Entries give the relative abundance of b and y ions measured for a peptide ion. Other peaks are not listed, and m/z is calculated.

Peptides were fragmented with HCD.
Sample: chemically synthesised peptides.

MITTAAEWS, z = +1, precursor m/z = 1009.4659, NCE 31
245.13/100 "b2"
292.13/100 "y2"
346.18/62 "b3"
447.23/45 "b4"
518.26/89 "b5"
589.30/92 "b6"
718.34/66 "b7"
904.42/40 "b8"

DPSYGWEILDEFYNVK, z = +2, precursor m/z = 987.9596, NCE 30
147.11/16 "y1"
213.09/37 "b2"
246.18/15 "y2"
300.12/100 "b3"
360.22/37 "y3"
463.18/13 "b4"
520.20/59 "b5"
523.29/41 "y4"
670.36/33 "y5"
706.28/47 "b6"
799.40/40 "y6"
835.33/47 "b7"
838.40/3 "y13^2+"
914.43/63 "y7"
948.41/31 "b8"
1027.51/93 "y8"
1061.49/11 "b9"
1140.59/72 "y9"
1176.52/1 "b10"
1269.64/79 "y10"
1305.56/5 "b11"
1452.63/3 "b12"
1455.72/31 "y11"
1512.74/73 "y12"
1675.80/13 "y13"
1762.83/5 "y14"

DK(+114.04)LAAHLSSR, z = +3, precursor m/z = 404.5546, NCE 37
175.12/18 "y1"
262.15/6 "y2"
300.17/68 "y5^2+"
335.69/25 "y6^2+"
349.18/65 "y3"
358.17/2 "b2"
371.20/31 "y7^2+"
427.75/22 "y8^2+"
462.27/100 "y4"
471.26/2 "b3"
599.33/30 "y5"
613.33/1 "b5"
670.36/27 "y6"
741.40/27 "y7"
854.48/7 "y8"

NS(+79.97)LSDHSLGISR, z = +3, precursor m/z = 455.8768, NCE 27
175.12/7 "y1"
216.63/2 "y4^2+"
262.15/14 "y2"
282.05/8 "b2"
367.63/4 "b6^2+"
375.24/7 "y3"
385.22/25 "y7^2+"
432.26/75 "y4"
442.73/12 "y8^2+"
486.25/100 "y9^2+"
542.79/25 "y10^2+"
545.34/29 "y5"
626.29/7 "y11^2+"
632.37/37 "y6"
769.43/4 "y7"
971.49/3 "y9"

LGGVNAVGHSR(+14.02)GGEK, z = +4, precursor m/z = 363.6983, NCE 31
147.11/14 "y1"
167.09/12 "y3^2+"
171.11/13 "b2"
228.13/9 "b3"
262.14/1 "y7^3+"
276.16/1 "y2"
314.17/1 "y9^3+"
324.18/4 "y6^2+"
327.20/1 "b4"
390.20/7 "y4"
392.71/28 "y7^2+"
421.22/100 "y8^2+"
441.25/7 "b5"
470.75/53 "y9^2+"
506.27/37 "y10^2+"
512.28/4 "b6"
560.32/4 "y5"
563.29/40 "y11^2+"
612.83/3 "y12^2+"
647.35/43 "y6"
784.41/12 "y7"
841.43/57 "y8"
940.50/11 "y9"
1011.53/1 "y10"

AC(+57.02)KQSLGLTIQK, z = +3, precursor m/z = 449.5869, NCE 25
147.11/6 "y1"
232.08/9 "b2"
245.16/4 "y4^2+"
275.17/14 "y2"
288.13/6 "b5^2+"
301.70/4 "y5^2+"
330.21/2 "y6^2+"
344.68/6 "b6^2+"
360.17/2 "b3"
373.19/2 "b7^2+"
386.75/2 "y7^2+"
388.26/12 "y3"
429.73/2 "b8^2+"
480.25/2 "b9^2+"
488.23/5 "b4"
489.30/50 "y4"
558.34/22 "y10^2+"
575.26/20 "b5"
602.39/14 "y5"
638.36/21 "y11^2+"
659.41/100 "y6"
688.34/5 "b6"
745.37/10 "b7"
772.49/4 "y7"
858.45/2 "b8"
859.52/3 "y8"
987.58/1 "y9"

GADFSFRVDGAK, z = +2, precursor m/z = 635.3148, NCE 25
129.07/9 "b2"
147.11/40 "y1"
218.15/8 "y2"
244.09/31 "b3"
275.17/100 "y3"
390.20/40 "y4"
391.16/4 "b4"
440.24/5 "y8^2+"
478.19/7 "b5"
489.27/12 "y5"
513.77/89 "y9^2+"
571.29/58 "y10^2+"
606.80/8 "y11^2+"
645.37/11 "y6"
781.36/17 "b7"
792.44/16 "y7"
879.47/48 "y8"
880.43/34 "b8"
995.46/95 "b9"
1026.54/16 "y9"
1052.48/13 "b10"
1123.52/37 "b11"

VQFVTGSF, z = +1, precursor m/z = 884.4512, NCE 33
166.09/2 "y1"
228.13/100 "b2"
253.12/7 "y2"
310.14/3 "y3"
375.20/75 "b3"
411.19/6 "y4"
474.27/4 "b4"
510.26/2 "y5"
575.32/2 "b5"
657.32/2 "y6"

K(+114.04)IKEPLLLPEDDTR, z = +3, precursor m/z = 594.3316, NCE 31
175.12/2 "y1"
276.17/23 "y2"
355.71/6 "b5^2+"
356.23/4 "b2"
366.66/43 "y6^2+"
391.19/4 "y3"
412.26/8 "b6^2+"
423.20/4 "y7^2+"
468.80/15 "b7^2+"
484.32/2 "b3"
506.22/7 "y4"
525.34/4 "b8^2+"
613.37/5 "b4"
635.26/10 "y5"
710.42/2 "b5"
732.32/100 "y6"
823.50/18 "b6"
845.40/11 "y7"
936.59/25 "b7"
958.48/5 "y8"
1049.67/10 "b8"

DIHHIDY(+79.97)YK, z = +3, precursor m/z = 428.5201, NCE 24
147.11/5 "y1"
229.12/4 "b2"
252.12/1 "b4^2+"
310.18/2 "y2"
366.18/7 "b3"
391.16/4 "y5^2+"
459.69/18 "y6^2+"
487.69/6 "b7^2+"
503.24/12 "b4"
528.22/100 "y7^2+"
553.21/8 "y3"
584.76/1 "y8^2+"
668.23/14 "y4"
781.32/12 "y5"
918.38/5 "y6"
974.38/3 "b7"